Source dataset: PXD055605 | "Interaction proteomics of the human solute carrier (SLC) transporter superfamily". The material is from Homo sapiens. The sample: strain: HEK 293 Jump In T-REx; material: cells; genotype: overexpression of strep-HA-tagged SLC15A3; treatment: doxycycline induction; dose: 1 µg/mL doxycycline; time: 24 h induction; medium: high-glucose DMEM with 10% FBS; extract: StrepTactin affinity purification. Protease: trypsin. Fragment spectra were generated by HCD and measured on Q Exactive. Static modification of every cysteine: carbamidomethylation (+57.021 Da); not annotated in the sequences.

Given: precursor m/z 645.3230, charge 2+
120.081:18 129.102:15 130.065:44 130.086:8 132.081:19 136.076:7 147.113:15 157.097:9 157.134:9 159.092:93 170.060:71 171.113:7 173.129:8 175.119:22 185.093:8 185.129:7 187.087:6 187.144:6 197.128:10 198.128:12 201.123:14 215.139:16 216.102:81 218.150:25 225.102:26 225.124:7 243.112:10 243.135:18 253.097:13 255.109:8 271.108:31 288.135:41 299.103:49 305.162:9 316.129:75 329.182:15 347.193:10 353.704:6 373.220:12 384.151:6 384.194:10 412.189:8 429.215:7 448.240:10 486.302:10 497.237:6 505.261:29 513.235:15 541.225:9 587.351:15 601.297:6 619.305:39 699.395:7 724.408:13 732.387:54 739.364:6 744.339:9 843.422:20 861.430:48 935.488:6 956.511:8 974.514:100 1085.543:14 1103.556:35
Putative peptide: WELELNGTEAK [99%]
Modifications: none
Molecular formula: C57H88N14O20
Intensity explained: 53%
Backbone bonds with an ion: 10 of 10
Protein: Complement component 1 Q subcomponent-binding protein, mitochondrial (C1QBP, Q07021)
Residues: 109-119
Measured neutral mass: 1288.631 Da
Cleavage: one end was not made by the enzyme
Order not shown by the fragments: none
Peaks accounted for:
129.10,y1-H2O+
130.09,y1-NH3+
147.11,y1+
159.09,imm(W)
201.12,y2-NH3+
215.14,int EL-CO
218.15,y2+
225.12,int EL-H2O
243.14,int EL
288.14,a2+
316.13,b2+
329.18,y3-H2O+
347.19,y3+
429.22,b3+
448.24,y4+
505.26,y5+
601.30,y6-H2O+
619.31,y6+
732.39,y7+
843.42,y8-H2O+
861.43,y8+
956.51,y9-H2O+
974.51,y9+
1085.54,y10-H2O+
1103.56,y10+